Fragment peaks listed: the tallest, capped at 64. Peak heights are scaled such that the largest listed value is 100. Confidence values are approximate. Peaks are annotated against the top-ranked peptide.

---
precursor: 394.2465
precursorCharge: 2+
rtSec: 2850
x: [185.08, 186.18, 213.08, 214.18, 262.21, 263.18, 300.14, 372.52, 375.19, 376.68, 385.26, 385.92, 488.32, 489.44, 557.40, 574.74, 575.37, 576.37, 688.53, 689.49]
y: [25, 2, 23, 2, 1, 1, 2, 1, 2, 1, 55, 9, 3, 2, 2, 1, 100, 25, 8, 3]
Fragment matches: [(575.37, "y_5"), (385.26, "parent-H2O²⁺"), (185.08, "a_2"), (576.37, "y_5 13C"), (213.08, "b_2"), (688.53, "y_6"), (488.32, "y_4"), (689.49, "y_6 13C"), (375.19, "y_3"), (262.21, "y_2")]
Proposed sequence: VLSLLDK
Posterior probability: 0.99
Mods: none | Elemental formula: C36H66N8O11 | Error: -8.4 ppm | Explained intensity: 91% | Bonds covered: 5 of 6 | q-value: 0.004 | Order not shown by the fragments: D6-K7

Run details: Organism(s): Homo sapiens. The protein sample was treated with trypsin for digestion. Fragmentation was carried out by CID, with LTQ Orbitrap Velos as the instrument. Fragment m/z values are accurate only to about 0.5.